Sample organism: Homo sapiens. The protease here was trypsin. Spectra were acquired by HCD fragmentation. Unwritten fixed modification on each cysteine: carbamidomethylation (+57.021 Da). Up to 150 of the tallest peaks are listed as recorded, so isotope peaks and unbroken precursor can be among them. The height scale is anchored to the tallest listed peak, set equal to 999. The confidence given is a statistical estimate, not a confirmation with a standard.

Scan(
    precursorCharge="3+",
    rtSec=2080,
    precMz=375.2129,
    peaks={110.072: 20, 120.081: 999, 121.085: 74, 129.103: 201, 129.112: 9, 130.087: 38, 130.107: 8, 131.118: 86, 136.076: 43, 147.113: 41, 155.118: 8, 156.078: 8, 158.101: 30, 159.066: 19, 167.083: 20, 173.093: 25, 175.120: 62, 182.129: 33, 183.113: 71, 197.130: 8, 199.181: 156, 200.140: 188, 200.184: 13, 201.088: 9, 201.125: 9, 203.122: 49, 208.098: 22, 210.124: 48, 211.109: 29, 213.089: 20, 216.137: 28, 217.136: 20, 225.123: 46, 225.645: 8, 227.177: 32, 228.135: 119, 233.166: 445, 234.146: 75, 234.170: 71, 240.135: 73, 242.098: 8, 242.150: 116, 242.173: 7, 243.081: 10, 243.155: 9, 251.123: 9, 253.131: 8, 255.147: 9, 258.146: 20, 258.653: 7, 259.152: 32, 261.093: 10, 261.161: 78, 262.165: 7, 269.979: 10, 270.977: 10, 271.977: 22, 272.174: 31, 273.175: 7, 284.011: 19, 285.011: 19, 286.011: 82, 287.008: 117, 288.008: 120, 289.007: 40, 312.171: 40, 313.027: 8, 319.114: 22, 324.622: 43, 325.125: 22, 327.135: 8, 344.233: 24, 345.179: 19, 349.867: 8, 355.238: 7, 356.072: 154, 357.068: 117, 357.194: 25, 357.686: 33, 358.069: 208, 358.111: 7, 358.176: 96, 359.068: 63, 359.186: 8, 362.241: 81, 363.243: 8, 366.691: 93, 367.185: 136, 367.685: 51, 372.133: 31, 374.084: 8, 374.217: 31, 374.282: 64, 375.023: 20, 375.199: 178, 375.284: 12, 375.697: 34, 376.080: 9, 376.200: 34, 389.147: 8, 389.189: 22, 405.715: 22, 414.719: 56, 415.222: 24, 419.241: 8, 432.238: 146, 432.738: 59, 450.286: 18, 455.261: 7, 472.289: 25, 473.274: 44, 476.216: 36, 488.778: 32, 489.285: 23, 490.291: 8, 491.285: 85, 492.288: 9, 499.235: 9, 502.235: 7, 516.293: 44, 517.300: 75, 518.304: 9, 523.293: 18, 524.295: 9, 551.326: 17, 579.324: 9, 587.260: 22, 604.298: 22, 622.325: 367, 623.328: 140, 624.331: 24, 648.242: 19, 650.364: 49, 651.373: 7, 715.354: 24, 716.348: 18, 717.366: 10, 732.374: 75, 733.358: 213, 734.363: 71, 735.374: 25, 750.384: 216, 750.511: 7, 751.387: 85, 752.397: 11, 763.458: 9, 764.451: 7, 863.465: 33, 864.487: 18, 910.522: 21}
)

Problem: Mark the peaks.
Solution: y1 +K (147.113), y2 +S (234.146), y3 +K (362.241), y4 +E (491.285), y5 +M (622.325), y6 +Q (750.384), y7 +I (863.465), y7++ (432.238), y8++ +I (488.778), b2 +FI (261.161), y1-H2O (129.103), y1-NH3 (130.087), y2-H2O (216.137), y3-H2O (344.233), y4-H2O (473.274), y6-H2O (732.374), y6-NH3 (733.358), y6-H2O++ (366.691), y6-NH3++ (367.185), a2 (233.166), int(II-CO) (199.181), int(II) (227.177), int(EK-H2O) (240.135), int(IQ) (242.150), int(ME-H2O) (243.081), int(EK) (258.146), int(ME) (261.093), int(EKS) (345.179), int(IIQ) (355.238), int(MEK) (389.189), int(MEKS) (476.216), int(IQME) (502.235), Imm-F (120.081), Imm-F isotope (121.085), y1-H2O isotope (130.107), int(II-CO) isotope (200.184), a2 isotope (234.170), int(IQ) isotope (243.155), b2 isotope (262.165), y3 isotope (363.243), y6-NH3++ isotope (367.685), y7++ isotope (432.738), y4 isotope (492.288), y5 isotope (623.328), y5 2nd isotope (624.331), y6-NH3 isotope (734.363), y6 isotope (751.387), y6 2nd isotope (752.397)

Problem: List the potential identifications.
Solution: FIIQMEKSK, confident, 99%